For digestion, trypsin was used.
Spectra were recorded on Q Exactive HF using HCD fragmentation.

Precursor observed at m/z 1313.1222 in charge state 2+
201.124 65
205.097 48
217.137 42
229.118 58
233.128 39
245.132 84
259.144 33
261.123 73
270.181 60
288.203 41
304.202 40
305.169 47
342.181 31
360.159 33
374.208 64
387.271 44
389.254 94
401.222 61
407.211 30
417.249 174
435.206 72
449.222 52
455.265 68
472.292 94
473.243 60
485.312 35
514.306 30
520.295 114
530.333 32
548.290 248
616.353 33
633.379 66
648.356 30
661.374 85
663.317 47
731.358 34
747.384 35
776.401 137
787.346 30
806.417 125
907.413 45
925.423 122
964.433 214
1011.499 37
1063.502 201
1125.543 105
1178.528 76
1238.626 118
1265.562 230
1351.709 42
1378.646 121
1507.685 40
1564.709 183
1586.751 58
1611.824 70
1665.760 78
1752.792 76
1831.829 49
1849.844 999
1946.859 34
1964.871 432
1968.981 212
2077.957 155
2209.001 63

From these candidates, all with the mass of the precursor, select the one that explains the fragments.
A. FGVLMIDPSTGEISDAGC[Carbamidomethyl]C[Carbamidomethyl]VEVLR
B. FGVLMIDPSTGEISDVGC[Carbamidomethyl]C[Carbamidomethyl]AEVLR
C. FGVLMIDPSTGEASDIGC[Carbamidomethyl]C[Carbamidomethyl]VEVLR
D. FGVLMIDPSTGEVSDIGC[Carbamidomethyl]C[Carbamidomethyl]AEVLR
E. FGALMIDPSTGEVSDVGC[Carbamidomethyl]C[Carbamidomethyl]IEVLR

Answer: B
The b and y ions that match come to 20 for A, 23 for B, 17 for C, 20 for D and 3 for E.

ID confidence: 0.99
What each peak is: internal IS at 201.124 | b2 at 205.097 | internal LM-CO at 217.137 | internal ID at 229.118 | internal LM at 245.132 | internal GVL at 270.181 | y2 at 288.203 | internal MID at 360.159 | y3 at 387.271 | a4 at 389.254 | internal GVLM at 401.222 | b4 at 417.249 | internal LMID at 473.243 | a5 at 520.295 | b5 at 548.290 | a6 at 633.379 | b6 at 661.374 | y6 at 747.384 | b7 at 776.401 | y7 at 907.413 | y17(2+) at 925.423 | y8 at 964.433 | y9 at 1063.502 | y10 at 1178.528 | y11 at 1265.562 | y12 at 1378.646 | y13 at 1507.685 | y14 at 1564.709 | y15 at 1665.760 | y16 at 1752.792 | y17-H2O at 1831.829 | y17 at 1849.844 | y18-H2O at 1946.859 | y18 at 1964.871 | y19 at 2077.957 | y20 at 2209.001